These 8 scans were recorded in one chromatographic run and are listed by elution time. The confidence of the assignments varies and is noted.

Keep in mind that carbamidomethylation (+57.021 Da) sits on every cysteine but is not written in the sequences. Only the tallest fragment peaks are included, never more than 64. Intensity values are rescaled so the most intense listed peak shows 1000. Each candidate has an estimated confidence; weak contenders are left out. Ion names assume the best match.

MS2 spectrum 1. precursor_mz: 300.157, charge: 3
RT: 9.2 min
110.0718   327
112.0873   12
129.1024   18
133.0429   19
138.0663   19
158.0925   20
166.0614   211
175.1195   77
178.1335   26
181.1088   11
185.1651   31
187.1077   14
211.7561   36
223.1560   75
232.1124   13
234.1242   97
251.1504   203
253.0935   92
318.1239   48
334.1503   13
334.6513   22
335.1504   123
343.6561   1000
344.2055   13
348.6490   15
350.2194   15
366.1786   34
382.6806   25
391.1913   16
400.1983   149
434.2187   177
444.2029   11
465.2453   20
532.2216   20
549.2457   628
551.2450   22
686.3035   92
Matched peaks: y5^2+ 343.6561; y4 549.2457; imm. H 110.0718; IH internal 251.1504; y3 434.2187; y6^2+ 400.1983; y2 335.1504; HD internal 253.0935; y5 686.3035; y1 175.1195; IH-CO internal 223.1560; y2-NH3 318.1239; IHD internal 366.1786; a2 185.1651; y5-H2O^2+ 334.6513; y4-NH3 532.2216; y1-NH3 158.0925; b4 465.2453; imm. C(cam) 133.0429; y6-H2O^2+ 391.1913; b3 350.2194; imm. R-NH3 112.0873
Proposed peptide: VIHDVCR (99%)
Share of listed intensity explained: 85%

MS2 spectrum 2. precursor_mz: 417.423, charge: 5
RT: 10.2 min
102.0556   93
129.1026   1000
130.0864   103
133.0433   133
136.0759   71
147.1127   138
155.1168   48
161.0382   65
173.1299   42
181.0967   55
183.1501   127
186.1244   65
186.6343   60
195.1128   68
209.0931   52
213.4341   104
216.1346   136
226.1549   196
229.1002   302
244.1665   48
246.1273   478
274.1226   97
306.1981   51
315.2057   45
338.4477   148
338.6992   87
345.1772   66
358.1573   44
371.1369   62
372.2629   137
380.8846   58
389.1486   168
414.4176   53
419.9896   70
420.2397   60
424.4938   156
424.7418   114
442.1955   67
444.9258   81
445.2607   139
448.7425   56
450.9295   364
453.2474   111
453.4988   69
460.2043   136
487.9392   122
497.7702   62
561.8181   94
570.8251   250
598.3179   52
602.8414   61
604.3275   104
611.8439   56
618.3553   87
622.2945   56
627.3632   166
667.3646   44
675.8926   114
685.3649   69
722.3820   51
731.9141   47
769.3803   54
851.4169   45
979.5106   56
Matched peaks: y1-H2O 129.1026; a2 246.1273; y11^3+ 450.9295; y9^2+ 570.8251; b3 389.1486; y10^2+ 627.3632; y1 147.1127; y3 372.2629; DSKE internal 460.2043; a1 133.0433; y11^2+ 675.8926; y1-NH3 130.0864; b2 274.1226; y9-H2O^2+ 561.8181; imm. E 102.0556; y10-H2O^2+ 618.3553; SKE internal 345.1772; b3-H2O 371.1369; y3^2+ 186.6343; y9^3+ 380.8846; PIERPE internal 722.3820; y5-H2O^2+ 306.1981; y5^2+ 315.2057; b6-H2O^2+ 358.1573
Proposed peptide: CIDSKEPIERPEEKPKK (99%)
Share of listed intensity explained: 54%

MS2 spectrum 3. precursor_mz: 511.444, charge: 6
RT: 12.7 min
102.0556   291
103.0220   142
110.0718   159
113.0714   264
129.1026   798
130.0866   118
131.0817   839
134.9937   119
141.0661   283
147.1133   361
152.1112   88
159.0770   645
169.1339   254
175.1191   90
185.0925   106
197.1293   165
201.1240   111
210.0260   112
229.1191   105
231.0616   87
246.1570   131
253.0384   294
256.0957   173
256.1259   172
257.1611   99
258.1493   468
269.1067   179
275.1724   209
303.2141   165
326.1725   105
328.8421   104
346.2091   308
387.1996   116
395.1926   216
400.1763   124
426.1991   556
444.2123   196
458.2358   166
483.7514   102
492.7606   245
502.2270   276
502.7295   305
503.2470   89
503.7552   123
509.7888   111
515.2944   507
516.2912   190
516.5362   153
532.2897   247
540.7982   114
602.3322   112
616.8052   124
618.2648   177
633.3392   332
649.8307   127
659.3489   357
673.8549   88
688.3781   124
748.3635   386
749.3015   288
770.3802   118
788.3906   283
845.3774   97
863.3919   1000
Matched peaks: y1-H2O 129.1026; b4-H2O 426.1991; y4 515.2944; y4^2+ 258.1493; y1 147.1133; y6 659.3489; a1 102.0556; y7 788.3906; y9^2+ 492.7606; b4 444.2123; y2 303.2141; imm. H 110.0718; b12-H2O^2+ 649.8307; y1-NH3 130.0866; y5 602.3322; PVE internal 326.1725; y9^3+ 328.8421; y9-H2O^2+ 483.7514; y2^2+ 152.1112
Proposed peptide: EAKDPTQKPSPHPVKPLSAAPVEGSPDRK (90%)
Share of listed intensity explained: 34%

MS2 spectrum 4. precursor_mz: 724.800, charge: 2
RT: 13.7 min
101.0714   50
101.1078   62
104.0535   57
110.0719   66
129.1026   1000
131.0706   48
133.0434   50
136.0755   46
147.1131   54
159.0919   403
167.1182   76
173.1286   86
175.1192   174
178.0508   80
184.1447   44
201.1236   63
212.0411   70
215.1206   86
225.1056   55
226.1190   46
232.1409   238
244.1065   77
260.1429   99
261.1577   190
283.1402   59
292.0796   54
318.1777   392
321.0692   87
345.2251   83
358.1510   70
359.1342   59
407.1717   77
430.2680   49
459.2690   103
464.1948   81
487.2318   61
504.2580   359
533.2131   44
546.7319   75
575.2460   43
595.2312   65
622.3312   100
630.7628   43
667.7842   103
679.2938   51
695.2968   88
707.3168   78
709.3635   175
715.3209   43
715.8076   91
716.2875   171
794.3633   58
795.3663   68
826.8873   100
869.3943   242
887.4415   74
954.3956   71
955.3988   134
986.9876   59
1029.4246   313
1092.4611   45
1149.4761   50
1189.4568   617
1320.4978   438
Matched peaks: y9 1189.4568; y10 1320.4978; y8 1029.4246; y7 869.3943; y2 232.1409; y6 709.3635; y1 175.1192; precursor-NH3^2+ 716.2875; y4 459.2690; y5 622.3312; b2 260.1429; y3 345.2251; y9^2+ 595.2312; a1 101.1078; imm. M 104.0535; imm. C(cam) 133.0434; imm. Y 136.0755
Proposed peptide: KMCCCSYNIGR (99%)
Share of listed intensity explained: 37%

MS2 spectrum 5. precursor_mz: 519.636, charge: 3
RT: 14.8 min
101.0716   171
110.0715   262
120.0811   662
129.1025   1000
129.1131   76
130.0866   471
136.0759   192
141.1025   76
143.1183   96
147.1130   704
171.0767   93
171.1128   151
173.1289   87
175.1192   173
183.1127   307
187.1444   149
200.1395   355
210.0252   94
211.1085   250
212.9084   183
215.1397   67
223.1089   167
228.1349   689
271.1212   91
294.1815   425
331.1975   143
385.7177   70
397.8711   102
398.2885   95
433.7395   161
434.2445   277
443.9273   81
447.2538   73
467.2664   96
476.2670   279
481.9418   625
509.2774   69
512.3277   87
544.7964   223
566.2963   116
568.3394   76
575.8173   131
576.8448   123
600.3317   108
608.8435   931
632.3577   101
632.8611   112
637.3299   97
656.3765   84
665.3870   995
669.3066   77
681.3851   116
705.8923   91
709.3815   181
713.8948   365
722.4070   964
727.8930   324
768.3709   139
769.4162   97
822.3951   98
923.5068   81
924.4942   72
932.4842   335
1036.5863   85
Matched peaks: y1-H2O 129.1025; y12^2+ 665.3870; y13^2+ 722.4070; y11^2+ 608.8435; y1 147.1130; b2 228.1349; imm. F 120.0811; y13^3+ 481.9418; y1-NH3 130.0866; y2 294.1815; y13-NH3^2+ 713.8948; a2 200.1395; y9 932.4842; b2-NH3 211.1085; y10^2+ 544.7964; imm. Q 101.0716; y5 566.2963; b12^2+ M+1 632.8611; y11-NH3^2+ 600.3317; b12^2+ 632.3577; y6 637.3299; LKR internal 398.2885; b13^2+ 705.8923; NLKR internal 512.3277; y12-H2O^2+ 656.3765; y12^3+ 443.9273; imm. R 129.1131; b11^2+ 568.3394; y4 509.2774
Proposed peptide: INLKRPPTAGSQFK (99%)
Share of listed intensity explained: 68%

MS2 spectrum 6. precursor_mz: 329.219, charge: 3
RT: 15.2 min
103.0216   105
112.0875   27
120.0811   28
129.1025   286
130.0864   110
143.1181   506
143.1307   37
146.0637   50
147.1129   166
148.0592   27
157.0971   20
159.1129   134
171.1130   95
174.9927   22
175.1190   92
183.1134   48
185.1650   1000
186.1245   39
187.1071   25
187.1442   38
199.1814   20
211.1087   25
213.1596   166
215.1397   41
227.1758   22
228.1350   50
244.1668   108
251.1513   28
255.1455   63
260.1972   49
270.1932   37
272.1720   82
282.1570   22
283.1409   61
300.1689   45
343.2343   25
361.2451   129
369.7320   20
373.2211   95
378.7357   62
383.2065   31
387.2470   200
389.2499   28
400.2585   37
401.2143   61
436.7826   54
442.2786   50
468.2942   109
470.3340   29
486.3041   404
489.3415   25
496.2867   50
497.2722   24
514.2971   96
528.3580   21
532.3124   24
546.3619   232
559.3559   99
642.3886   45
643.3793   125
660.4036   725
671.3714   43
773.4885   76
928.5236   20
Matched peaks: a2 185.1650; y6 660.4036; y1-H2O 129.1025; y5 546.3619; y7^2+ 387.2470; b2 213.1596; y1 147.1129; y3 361.2451; y6-NH3 643.3793; y1-NH3 130.0864; y7 773.4885; y7-NH3^2+ 378.7357; NGKT internal 401.2143; y8^2+ 436.7826; IN internal 228.1350; y2 260.1972; NGK internal 300.1689; y6-H2O 642.3886; TL internal 215.1397; GK internal 186.1245; TL-CO internal 187.1442; GKTL internal 400.2585; y4 489.3415; y3-H2O 343.2343
Proposed peptide: LVINGKTLK (99%)
Share of listed intensity explained: 57%

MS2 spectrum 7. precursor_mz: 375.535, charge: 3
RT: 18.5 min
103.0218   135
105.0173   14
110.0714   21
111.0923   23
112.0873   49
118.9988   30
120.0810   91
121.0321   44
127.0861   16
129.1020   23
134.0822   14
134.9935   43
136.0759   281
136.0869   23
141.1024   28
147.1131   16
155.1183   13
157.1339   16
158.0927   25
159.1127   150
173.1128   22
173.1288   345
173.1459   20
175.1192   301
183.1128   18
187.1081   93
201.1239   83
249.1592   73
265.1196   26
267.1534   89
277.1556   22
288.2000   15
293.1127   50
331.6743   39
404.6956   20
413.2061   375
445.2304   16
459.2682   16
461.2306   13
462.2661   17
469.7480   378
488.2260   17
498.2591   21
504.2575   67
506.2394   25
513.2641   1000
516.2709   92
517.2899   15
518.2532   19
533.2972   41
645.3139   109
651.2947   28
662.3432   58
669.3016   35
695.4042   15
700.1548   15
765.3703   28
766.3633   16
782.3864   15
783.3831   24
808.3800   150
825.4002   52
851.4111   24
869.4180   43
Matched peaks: y8^2+ 513.2641; y7^2+ 469.7480; y6^2+ 413.2061; SI-CO internal 173.1288; y1 175.1192; imm. Y 136.0759; a2 159.1127; y6-NH3 808.3800; b2 187.1081; y4-NH3 516.2709; y4^2+ 267.1534; SI internal 201.1239; IY-CO internal 249.1592; y8-H2O^2+ 504.2575; y5 662.3432; y6 825.4002; YE internal 293.1127; imm. R-NH3 112.0873; y4 533.2972; y5^2+ 331.6743; YE-CO internal 265.1196; y1-NH3 158.0927; IY internal 277.1556; y6-NH3^2+ 404.6956; SI-H2O internal 183.1128; y3 462.2661; EAMR internal 488.2260; y3-NH3 445.2304; y7-NH3^2+ 461.2306
Proposed peptide: VSIYEAMRR (99%)
Share of listed intensity explained: 79%

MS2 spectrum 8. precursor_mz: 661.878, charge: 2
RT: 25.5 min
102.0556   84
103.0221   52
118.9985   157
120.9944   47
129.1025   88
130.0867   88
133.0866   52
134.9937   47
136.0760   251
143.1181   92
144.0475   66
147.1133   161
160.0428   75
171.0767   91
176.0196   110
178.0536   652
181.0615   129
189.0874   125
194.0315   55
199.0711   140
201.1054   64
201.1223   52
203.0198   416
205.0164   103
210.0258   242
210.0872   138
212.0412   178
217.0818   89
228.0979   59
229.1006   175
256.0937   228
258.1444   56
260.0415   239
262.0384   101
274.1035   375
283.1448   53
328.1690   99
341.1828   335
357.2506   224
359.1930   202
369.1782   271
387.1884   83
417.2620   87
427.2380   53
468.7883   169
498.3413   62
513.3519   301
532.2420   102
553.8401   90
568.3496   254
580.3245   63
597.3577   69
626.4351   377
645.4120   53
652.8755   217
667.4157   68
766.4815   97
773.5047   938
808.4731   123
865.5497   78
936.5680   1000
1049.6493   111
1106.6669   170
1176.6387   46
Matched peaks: imm. Y 136.0760; y3 357.2506; precursor-H2O^2+ 652.8755; y9 1106.6669; y1 147.1133; b2-H2O 199.0711; a2 189.0874; y9^2+ 553.8401; b2 217.0818; y1-H2O 129.1025; y1-NH3 130.0867; b10 1176.6387
Proposed peptide: DTIFRGYLIPK (80%)
Probably mixed in: EVPMVVVPPVGAK/2 at m/z 661.38, with y6 568.3496; y7 667.4157; y8 766.4815; y9 865.5497

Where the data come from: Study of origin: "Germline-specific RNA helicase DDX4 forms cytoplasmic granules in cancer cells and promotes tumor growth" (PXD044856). The specimen is from Homo sapiens. The study examines the germline-specific RNA helicase DDX4, which forms cytoplasmic ribonucleoprotein granules in tumors, and identifies its interacting proteins. DDX4 was immunoprecipitated in duplicate and compared with a control IgG immunoprecipitation, followed by LC-MS/MS. Experimental condition: treatment: anti-DDX4 immunoprecipitation; extract: immunoprecipitate. Peptides were generated by digestion with trypsin. Mass spectrometer LTQ Orbitrap Elite, fragmentation HCD.